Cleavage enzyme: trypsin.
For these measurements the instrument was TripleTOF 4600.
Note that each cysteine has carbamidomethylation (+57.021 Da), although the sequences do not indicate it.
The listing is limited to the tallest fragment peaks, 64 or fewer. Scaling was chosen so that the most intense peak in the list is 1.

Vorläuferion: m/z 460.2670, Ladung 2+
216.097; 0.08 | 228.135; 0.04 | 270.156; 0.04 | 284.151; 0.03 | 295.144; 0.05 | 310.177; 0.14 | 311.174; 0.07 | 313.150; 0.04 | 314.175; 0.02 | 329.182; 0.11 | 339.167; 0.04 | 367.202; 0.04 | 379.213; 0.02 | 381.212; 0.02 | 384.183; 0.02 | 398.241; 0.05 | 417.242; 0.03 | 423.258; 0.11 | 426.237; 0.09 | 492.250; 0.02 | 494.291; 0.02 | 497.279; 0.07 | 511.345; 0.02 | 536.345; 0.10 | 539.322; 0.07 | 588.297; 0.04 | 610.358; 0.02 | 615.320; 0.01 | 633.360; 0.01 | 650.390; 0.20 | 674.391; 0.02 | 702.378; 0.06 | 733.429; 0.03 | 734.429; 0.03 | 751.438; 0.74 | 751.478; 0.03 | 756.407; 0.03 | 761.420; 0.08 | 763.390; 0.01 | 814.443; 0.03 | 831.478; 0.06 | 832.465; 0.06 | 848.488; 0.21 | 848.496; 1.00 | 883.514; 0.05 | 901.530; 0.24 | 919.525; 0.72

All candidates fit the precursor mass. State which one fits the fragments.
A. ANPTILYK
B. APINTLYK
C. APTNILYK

C fits best. The b and y ion matches total 7 for A, 6 for B and 9 for C.

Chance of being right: 99%
Peak labels: 310.177 [y2 +YK], 423.258 [y3 +L], 536.345 [y4 +I], 650.390 [y5 +N], 751.438 [y6 +T], 848.488 [y7 +P], 384.183 [b4], 497.279 [b5 +I], 610.358 [b6 +L], 633.360 [y5-NH3], 733.429 [y6-H2O], 919.525 [precursor], 311.174 [internal-TNI-H2O], 313.150 [internal-PTN], 329.182 [internal-TNI], 426.237 [internal-PTNI], 539.322 [internal-PTNIL], 702.378 [internal-PTNILY]